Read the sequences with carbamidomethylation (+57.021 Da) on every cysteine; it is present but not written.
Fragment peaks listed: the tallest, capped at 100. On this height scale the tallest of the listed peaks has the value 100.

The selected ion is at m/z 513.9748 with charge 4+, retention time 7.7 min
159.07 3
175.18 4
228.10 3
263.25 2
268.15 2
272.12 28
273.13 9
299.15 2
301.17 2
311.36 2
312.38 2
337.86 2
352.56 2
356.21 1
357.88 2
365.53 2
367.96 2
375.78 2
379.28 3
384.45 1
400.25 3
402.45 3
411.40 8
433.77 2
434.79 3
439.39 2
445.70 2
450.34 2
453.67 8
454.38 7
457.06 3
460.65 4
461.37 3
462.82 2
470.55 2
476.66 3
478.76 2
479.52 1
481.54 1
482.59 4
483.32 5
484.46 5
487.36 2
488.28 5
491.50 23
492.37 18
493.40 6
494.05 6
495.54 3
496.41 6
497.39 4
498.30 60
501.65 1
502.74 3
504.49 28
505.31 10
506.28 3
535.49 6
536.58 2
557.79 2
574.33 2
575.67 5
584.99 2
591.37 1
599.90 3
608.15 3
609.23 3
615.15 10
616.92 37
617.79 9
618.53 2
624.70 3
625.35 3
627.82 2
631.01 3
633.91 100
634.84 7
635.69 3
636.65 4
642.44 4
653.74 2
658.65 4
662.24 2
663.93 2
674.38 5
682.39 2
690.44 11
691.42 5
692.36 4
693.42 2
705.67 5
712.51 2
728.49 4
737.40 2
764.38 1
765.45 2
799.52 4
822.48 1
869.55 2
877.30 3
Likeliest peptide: TRTEWM(+15.99)YYHGHGGCPGK
Assignment confidence: near certain, 99%
Molecular formula: C89H125N27O26S2 | Error: -1.4 ppm | Matched intensity: 28% | Bonds covered: 4 of 16 | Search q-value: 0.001 | Stretches of unproven order: T1-E4, Y7-C14, P15-K17
Peak annotations:
  159.07 Imm-W
  301.17 y3
  411.40 b6++
  488.28 b4
  616.92 y11++
  633.91 b9-H2O++
  674.38 b5
  690.44 y12++

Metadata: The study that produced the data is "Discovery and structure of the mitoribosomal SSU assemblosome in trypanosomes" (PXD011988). The sample derives from Trypanosoma brucei brucei TREU927. Conditions of this sample: strain: TREU927; material: affinity-purified mitoribosomal small subunit assembly intermediate. Proteins were subjected to digestion with trypsin. Measured on LTQ Orbitrap Elite. Fragments were measured at unit resolution, so match them within 0.5 m/z.